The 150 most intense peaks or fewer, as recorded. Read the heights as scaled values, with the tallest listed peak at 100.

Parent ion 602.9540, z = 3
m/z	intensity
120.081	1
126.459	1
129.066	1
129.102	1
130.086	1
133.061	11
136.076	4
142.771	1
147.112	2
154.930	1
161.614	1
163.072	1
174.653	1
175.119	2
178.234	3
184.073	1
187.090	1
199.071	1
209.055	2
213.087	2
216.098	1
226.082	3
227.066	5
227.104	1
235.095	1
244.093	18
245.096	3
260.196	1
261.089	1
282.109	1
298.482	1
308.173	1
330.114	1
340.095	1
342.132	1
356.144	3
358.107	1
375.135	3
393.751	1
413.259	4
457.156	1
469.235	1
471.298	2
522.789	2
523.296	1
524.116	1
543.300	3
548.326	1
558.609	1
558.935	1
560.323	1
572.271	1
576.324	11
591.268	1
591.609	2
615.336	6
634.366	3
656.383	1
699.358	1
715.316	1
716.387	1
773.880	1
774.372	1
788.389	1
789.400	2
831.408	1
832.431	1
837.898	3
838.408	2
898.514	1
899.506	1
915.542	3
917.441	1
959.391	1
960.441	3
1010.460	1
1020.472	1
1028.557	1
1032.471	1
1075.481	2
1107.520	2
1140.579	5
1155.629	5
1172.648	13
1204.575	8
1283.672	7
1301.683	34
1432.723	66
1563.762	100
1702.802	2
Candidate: DQMMEQEELIAGTRR
Confidence in the match: 99%
Intensity explained: 71%
Bond coverage: 9 of 14
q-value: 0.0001
Protein's organism: Trichoplusia ni
Residues the ladder does not order: D1-Q2, A11-R14
Peak assignments: 129.07 is int(AG), 175.12 is y1+, 216.10 is a2+, 226.08 is b2-H2O+, 227.07 is b2-NH3+, 244.09 is b2+, 245.10 is b2+ M+1, 261.09 is int(ME), 358.11 is b3-NH3+, 375.14 is b3+, 393.75 is y7++, 522.79 is y9++, 543.30 is y5-NH3+, 560.32 is y5+, 656.38 is y6-NH3+, 773.88 is y13-NH3++, 837.90 is y14-NH3++, 898.51 is y8-NH3+, 915.54 is y8+, 1155.63 is y10-NH3+, 1172.65 is y10+, 1283.67 is y11-H2O+, 1301.68 is y11+, 1432.72 is y12+, 1563.76 is y13+

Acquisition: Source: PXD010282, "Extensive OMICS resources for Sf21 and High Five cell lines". Species listed for the study: Spodoptera frugiperda and Trichoplusia ni. Conditions of this sample: strain: High Five; material: cells; extract: tryptic peptides, high pH reversed-phase prefractionated; method: MaxQuant Andromeda peak list, HCD FTMS. For digestion, trypsin was used. Multiply charged fragments may be listed at their singly charged m/z, since the data were charge-deconvoluted.